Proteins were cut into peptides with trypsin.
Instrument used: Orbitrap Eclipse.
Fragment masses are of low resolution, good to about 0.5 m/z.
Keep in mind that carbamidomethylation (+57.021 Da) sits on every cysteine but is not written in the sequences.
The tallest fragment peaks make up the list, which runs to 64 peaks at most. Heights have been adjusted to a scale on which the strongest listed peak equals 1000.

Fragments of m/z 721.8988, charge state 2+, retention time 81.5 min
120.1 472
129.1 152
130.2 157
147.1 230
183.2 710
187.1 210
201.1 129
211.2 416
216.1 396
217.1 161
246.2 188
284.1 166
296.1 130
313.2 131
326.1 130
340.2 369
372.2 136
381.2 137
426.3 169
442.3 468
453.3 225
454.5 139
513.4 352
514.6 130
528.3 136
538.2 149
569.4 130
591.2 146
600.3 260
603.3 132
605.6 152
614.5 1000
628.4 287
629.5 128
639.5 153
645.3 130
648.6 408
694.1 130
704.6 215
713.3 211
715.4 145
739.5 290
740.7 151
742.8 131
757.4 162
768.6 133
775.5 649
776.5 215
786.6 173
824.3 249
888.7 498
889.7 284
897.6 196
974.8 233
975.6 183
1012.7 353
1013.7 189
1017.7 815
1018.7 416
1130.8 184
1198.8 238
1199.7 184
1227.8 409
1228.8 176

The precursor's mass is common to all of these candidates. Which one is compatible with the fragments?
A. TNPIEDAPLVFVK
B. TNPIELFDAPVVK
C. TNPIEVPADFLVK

TNPIELFDAPVVK, option B.

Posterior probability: 0.99
Fragment matches:
614.5: y11++
1017.7: y9
775.5: y7
888.7: y8
120.1: immonium F
442.3: y4
1018.7: y9 iso1
1227.8: y11
216.1: b2
513.4: y5
628.4: y6
889.7: y8 iso1
147.1: y1
776.5: y7 iso1
246.2: y2
1130.8: y10
1228.8: y11 iso1
426.3: b4
130.2: y1-NH3
129.1: y1-H2O
538.2: b5-NH3
313.2: b3
296.1: b3-NH3
629.5: y6 iso1